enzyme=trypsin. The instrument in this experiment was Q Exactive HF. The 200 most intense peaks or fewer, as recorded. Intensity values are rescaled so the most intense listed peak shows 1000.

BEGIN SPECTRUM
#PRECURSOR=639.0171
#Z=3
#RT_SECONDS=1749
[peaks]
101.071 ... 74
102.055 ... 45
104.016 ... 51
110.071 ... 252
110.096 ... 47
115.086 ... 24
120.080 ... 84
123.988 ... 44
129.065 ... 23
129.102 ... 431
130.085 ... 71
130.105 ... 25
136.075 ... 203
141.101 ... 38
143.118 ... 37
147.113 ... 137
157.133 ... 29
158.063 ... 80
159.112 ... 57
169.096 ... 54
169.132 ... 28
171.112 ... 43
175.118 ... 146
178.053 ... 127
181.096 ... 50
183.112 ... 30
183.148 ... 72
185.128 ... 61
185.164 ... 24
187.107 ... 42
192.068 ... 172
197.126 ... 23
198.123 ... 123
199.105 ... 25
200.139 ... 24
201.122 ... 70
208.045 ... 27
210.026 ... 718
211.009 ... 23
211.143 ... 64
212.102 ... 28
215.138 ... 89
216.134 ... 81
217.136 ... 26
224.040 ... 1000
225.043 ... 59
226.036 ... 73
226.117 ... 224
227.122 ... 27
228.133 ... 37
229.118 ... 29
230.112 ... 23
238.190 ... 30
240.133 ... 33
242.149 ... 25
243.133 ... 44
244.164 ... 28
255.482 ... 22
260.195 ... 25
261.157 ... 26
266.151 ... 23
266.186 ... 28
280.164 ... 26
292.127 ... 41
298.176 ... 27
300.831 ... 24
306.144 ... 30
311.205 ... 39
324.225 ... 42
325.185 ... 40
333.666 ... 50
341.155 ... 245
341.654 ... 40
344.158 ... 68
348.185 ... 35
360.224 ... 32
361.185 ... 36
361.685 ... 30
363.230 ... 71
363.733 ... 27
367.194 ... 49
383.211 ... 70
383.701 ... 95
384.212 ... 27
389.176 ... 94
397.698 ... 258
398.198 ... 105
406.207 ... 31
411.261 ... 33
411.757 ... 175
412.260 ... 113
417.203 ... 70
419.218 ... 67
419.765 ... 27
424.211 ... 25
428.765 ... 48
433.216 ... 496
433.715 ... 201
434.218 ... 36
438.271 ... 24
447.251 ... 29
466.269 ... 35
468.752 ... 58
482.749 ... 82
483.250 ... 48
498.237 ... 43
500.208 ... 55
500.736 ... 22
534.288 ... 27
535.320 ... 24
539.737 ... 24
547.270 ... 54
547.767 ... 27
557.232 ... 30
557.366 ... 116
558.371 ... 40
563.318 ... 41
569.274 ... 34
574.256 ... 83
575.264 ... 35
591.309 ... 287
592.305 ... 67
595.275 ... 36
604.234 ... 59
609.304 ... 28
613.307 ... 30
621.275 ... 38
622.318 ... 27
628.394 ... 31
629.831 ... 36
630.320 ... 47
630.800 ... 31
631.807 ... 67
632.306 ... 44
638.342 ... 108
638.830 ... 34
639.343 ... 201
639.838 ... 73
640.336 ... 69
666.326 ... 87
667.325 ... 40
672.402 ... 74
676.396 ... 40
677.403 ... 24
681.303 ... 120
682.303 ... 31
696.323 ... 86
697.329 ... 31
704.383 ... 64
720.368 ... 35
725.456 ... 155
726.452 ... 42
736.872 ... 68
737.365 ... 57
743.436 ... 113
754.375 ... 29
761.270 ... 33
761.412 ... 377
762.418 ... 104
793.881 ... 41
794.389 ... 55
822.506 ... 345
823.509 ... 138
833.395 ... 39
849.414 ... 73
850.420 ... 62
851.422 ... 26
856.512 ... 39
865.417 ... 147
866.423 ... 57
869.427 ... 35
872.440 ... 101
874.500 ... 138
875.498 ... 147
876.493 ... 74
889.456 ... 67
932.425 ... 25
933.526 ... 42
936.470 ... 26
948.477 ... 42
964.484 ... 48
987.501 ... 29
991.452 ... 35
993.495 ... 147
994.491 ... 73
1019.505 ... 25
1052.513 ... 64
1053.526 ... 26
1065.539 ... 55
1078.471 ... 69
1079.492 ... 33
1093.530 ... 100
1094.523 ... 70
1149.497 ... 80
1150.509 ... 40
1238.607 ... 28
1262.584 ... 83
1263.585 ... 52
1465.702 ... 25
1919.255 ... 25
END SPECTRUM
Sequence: TGNRHDLAVEPPAPTVLK 90%
Calculated monoisotopic mass: 1914.0323 Da | Mass error: -1.5 ppm | Intensity explained: 31% | Measured neutral mass: 1914.029 Da
Fragment annotation: immonium E at 102.06, immonium H at 110.07, y1-H2O at 129.10, y1-NH3 at 130.09, y1-H2O M+1 at 130.11, y1 at 147.11, y2 at 260.20, PPA internal at 266.15, PTV-H2O internal at 280.16, PTV internal at 298.18, b6(2+) at 341.16, b6(2+) M+1 at 341.65, y7(2+) at 363.23, y7(2+) M+1 at 363.73, PAPT internal at 367.19, b7(2+) at 397.70, b7(2+) M+1 at 398.20, PTVL internal at 411.26, y8(2+) at 411.76, y8(2+) M+1 at 412.26, b8-H2O(2+) at 424.21, b8(2+) at 433.22, b8(2+) M+1 at 433.72, b8(2+) M+2 at 434.22, b9(2+) at 482.75, b9(2+) M+1 at 483.25, b10(2+) at 547.27, b10(2+) M+1 at 547.77, y5 at 557.37, y5 M+1 at 558.37, PPAPTV internal at 563.32, y6 at 628.39, b6 at 681.30, b6 M+1 at 682.30, y7 at 725.46, y7 M+1 at 726.45, b7 at 794.39, y8 at 822.51, y8 M+1 at 823.51, b8 at 865.42, b8 M+1 at 866.42, y9-H2O at 933.53, b9 at 964.48, a10 at 1065.54, b10 at 1093.53